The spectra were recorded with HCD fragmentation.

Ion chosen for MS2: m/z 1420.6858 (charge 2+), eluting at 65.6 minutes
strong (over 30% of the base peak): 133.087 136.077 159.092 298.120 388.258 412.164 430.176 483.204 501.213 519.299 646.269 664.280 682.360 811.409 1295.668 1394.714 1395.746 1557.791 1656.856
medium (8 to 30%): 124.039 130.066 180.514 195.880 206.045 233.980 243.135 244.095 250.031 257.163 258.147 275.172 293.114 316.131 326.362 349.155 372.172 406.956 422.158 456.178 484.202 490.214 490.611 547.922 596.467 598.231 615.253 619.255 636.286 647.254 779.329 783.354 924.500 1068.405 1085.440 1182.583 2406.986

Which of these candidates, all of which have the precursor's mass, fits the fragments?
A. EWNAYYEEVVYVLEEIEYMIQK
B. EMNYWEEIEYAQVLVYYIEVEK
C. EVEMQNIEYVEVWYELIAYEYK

A - EWNAYYEEVVYVLEEIEYMIQK. How many b and y ions match? 16 for A, 0 for B and 0 for C.

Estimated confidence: very strong, 99%
What each peak is:
- 275.172: y2
- 388.258: y3
- 519.299: y4
- 682.360: y5
- 811.409: y6
- 924.500: y7
- 1182.583: y9
- 1295.668: y10
- 1394.714: y11
- 1557.791: y12
- 1656.856: y13
- 316.131: b2
- 430.176: b3
- 501.213: b4
- 664.280: b5
- 1085.440: b8
- 257.163: y2-H2O
- 258.147: y2-NH3
- 298.120: b2-H2O
- 412.164: b3-H2O
- 483.204: b4-H2O
- 646.269: b5-H2O
- 647.254: b5-NH3
- 1068.405: b8-NH3
- 636.286: a5
- 243.135: internal LE
- 293.114: internal YE
- 349.155: internal NAY
- 372.172: internal WNA
- 422.158: internal YEE
- 456.178: internal YYE
- 136.077: imm(Y)
- 159.092: imm(W)